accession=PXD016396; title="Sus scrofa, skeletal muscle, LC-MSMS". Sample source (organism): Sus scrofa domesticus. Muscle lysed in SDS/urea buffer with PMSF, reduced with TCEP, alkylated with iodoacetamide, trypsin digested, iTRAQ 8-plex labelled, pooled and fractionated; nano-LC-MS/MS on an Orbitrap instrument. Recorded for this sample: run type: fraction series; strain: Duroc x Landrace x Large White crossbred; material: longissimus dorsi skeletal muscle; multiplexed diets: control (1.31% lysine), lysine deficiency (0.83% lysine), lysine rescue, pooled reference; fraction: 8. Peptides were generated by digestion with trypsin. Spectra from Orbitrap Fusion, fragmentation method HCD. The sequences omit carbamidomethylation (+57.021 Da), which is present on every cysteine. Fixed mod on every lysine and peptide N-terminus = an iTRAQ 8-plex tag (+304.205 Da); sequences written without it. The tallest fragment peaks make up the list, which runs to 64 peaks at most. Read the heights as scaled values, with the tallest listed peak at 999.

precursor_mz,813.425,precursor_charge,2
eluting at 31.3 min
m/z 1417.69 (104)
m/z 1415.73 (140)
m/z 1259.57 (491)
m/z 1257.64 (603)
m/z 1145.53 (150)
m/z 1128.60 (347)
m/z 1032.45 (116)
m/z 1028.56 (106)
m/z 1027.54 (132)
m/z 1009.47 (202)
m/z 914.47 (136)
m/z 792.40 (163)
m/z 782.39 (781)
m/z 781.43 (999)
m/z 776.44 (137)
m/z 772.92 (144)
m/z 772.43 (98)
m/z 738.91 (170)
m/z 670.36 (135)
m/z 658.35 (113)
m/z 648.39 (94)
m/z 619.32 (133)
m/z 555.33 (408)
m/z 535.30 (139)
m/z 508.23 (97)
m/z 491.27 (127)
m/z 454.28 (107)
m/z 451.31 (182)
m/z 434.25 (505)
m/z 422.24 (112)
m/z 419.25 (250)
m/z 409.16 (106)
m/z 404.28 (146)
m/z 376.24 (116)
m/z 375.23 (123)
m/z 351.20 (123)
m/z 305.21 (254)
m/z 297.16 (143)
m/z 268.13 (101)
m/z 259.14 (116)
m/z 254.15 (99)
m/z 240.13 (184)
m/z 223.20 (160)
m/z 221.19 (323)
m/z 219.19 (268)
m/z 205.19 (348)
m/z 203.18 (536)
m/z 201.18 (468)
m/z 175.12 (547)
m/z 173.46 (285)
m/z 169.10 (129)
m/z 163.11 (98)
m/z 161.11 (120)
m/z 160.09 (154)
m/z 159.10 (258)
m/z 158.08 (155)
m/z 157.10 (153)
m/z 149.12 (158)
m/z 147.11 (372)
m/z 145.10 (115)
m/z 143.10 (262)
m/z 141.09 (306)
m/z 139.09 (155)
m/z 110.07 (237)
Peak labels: 175.12: y1 +R, 375.23: y3 +VT, 434.25: b1 +E, 535.30: b2 +T, 648.39: b3 +L, 776.44: b4 +Q, 259.14: y2-NH3, 658.35: y6-CH4SO, 914.47: y8-CH4SO, 1027.54: y9-CH4SO, 1128.60: y10-CH4SO, 781.43: prec-CH4SO^2+
Suggested sequence: ETLQQM[+15.9949]AEVTR (prob. 0.65)
Neutral mass: 1624.835 Da